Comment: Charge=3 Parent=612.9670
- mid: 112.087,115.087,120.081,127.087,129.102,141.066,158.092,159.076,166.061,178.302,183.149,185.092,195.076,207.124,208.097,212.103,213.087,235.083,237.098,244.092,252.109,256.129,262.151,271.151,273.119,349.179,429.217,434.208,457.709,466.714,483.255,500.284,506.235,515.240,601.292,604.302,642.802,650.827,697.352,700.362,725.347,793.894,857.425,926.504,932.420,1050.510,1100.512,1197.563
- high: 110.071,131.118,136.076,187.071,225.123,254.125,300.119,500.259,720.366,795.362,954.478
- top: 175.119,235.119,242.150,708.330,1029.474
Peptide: LQVPDSPAPHSPGYESR
Match probability: 99%
Not ruled out: -
Monoisotopic mass: 1835.8802 Da | Error: -0.6 ppm | Explained intensity: 55% | Backbone bonds with an ion: 10 of 16 | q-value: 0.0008 | Neutral mass: 1835.879 Da
Fragment ions: {"110.071": "imm. H", "112.087": "imm. R-NH3", "136.076": "imm. Y", "158.092": "y1-NH3", "175.119": "y1", "185.092": "internal-SP", "207.124": "internal-PH-CO", "213.087": "internal-PD", "225.123": "b2-NH3", "235.119": "internal-PH", "242.150": "b2", "256.129": "internal-SPA", "262.151": "y2", "300.119": "internal-PDS", "457.709": "y8-H2O(2+)", "466.714": "y8(2+)", "506.235": "y9-H2O(2+)", "515.240": "y9(2+)", "642.802": "y12(2+)", "708.330": "y6", "795.362": "y7", "932.420": "y8", "1029.474": "y9", "1100.512": "y10", "1197.563": "y11"}

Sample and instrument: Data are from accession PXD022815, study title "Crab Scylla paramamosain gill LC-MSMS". The sample derives from Scylla paramamosain. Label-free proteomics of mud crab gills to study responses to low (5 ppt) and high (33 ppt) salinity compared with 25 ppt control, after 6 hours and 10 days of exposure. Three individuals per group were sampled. Digestion of the proteins employed trypsin. For these measurements the instrument was Orbitrap Fusion Lumos and fragmentation was done by HCD.